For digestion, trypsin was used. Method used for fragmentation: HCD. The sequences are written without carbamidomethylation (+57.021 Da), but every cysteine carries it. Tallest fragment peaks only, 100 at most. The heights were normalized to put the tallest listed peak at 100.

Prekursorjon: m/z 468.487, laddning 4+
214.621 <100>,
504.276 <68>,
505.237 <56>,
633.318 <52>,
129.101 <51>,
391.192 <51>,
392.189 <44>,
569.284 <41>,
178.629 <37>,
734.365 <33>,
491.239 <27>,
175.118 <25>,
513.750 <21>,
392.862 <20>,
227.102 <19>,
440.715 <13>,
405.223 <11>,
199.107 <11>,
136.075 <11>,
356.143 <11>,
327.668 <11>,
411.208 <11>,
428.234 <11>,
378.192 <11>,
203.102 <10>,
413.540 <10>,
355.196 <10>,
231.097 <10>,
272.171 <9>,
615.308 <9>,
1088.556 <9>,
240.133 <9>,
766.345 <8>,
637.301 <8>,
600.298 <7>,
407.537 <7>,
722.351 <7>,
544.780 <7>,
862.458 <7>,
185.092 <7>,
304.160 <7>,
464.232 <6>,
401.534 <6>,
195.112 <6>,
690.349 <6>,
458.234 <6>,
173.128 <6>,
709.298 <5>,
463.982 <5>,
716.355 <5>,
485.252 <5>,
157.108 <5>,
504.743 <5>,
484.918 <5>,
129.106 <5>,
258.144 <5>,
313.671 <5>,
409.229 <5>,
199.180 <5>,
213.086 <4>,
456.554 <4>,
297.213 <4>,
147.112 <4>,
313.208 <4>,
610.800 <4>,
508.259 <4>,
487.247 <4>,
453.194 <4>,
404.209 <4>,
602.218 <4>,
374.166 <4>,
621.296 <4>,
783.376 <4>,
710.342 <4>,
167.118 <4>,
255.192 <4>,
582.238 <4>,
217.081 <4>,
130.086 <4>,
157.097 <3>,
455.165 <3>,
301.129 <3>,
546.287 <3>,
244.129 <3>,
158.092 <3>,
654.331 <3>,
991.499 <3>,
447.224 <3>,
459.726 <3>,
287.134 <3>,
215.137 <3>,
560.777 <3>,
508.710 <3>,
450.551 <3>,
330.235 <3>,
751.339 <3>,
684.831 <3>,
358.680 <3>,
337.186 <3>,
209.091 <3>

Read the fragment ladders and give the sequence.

Precursor neutral mass is 1869.919 Da (m/z 468.487, charge state 4+).

y series, C-terminal residue first, counted from water plus a proton (19.018):
y1 175.118: +156.100 = R
y2 304.160: +129.042 = E
y3 391.192: +87.032 = S
y4 504.276: +113.084 = L/I
y5 633.318: +129.042 = E
y6 734.365: +101.047 = T
y7 862.458: +128.093 = K
y8 991.499: +129.041 = E
y9 1088.556: +97.057 = P
The last y ion falls 782.37 short of MH+, which corresponds to an unassigned stretch

b series from the N-terminal end, starting value H+ (1.007):
b2 313.208: +312.201 = maybe R + R
b3 428.234: +115.026 = D
b5 654.331: +226.097 = a gap (could be E + P, in either order)
b6 783.376: +129.045 = E

These steps get as far as <312.201>D<226.097>EPEKTELSER, leaving the gaps open. Mass does not tell L from I, so L stands for either.

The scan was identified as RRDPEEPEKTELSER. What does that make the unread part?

RR weighs 312.202, for the gap of 312.201.
PE weighs 226.095, for the gap of 226.097.
Whole peptide: calculated 1869.918 Da, measured 1869.919.

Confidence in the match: high, 99%
Identified fragments: 214.62 (b3++), 504.28 (y4), 505.24 (b8++), 633.32 (y5), 391.19 (y3), 392.19 (b6++), 569.28 (b9++), 734.37 (y6), 175.12 (y1), 227.10 (internal PE), 440.72 (b7++), 199.11 (internal PE-CO), 356.14 (internal PEE), 327.67 (b5++), 411.21 (b3-NH3), 428.23 (b3), 203.10 (internal TE-CO), 413.54 (b10+++), 355.20 (internal PEK), 231.10 (internal TE), 615.31 (y5-H2O), 1088.56 (y9), 240.13 (internal EK-H2O), 766.35 (b6-NH3), 637.30 (b5-NH3), 600.30 (y10-H2O++), 722.35 (y12++), 544.78 (y9++), 862.46 (y7), 185.09 (internal DP-CO), 304.16 (y2), 464.23 (parent-NH3++++), 463.98 (parent-H2O++++), 716.36 (y6-H2O), 157.11 (b2++), 258.14 (internal EK), 213.09 (internal DP), 456.55 (b11+++), 313.21 (b2), 610.80 (b10-H2O++), 508.26 (b4-NH3), 487.25 (y4-NH3), 453.19 (internal PEEP), 374.17 (y3-NH3), 783.38 (b6), 582.24 (internal PEEPE), 217.08 (internal SE), 244.13 (y4-NH3++), 158.09 (y1-NH3), 654.33 (b5), 991.50 (y8), 287.13 (y2-NH3), 358.68 (y6-H2O++), 337.19 (internal PEK-H2O), 209.09 (internal PE-H2O)